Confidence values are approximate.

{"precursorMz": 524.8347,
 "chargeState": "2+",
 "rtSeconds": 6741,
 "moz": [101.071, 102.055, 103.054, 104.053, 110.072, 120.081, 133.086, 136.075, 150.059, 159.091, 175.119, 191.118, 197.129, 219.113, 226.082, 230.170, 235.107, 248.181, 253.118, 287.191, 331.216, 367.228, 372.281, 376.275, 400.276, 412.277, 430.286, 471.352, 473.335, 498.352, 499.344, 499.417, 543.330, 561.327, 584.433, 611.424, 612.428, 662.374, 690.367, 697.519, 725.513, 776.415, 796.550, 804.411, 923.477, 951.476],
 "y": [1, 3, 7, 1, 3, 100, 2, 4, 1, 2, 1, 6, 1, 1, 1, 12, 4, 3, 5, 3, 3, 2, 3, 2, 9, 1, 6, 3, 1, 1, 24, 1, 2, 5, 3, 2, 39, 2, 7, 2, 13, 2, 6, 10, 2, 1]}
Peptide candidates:
* [TMT6plex]-GLVLIAFS - 98%
Molecular formula: C48[13C]4H86N9[15N]O12 | Precursor error: +1.6 ppm | Matched intensity: 74% | Bonds covered: 6 of 7 | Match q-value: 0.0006 | Protein: Albumin (ALB, P02769) | Residues: 45-52 | Species: Bos taurus | Neutral mass: 1047.655 Da
Peak assignments:
- y2, 253.118
- b1, 287.191
- b2, 400.276
- b3, 499.344
- b4, 612.428
- b5, 725.513
- b6, 796.550
- y2-H2O, 235.107
- a2, 372.281
- a3, 471.352
- a4, 584.433
- a5, 697.519
- int(AF-CO), 191.118
- int(AF), 219.113
- immonium F, 120.081
- intact tag, 230.170

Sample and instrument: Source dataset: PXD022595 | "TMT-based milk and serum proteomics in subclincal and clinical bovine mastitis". Sample source (organism): Bos taurus. Digested with trypsin. MS/MS acquired on Q Exactive.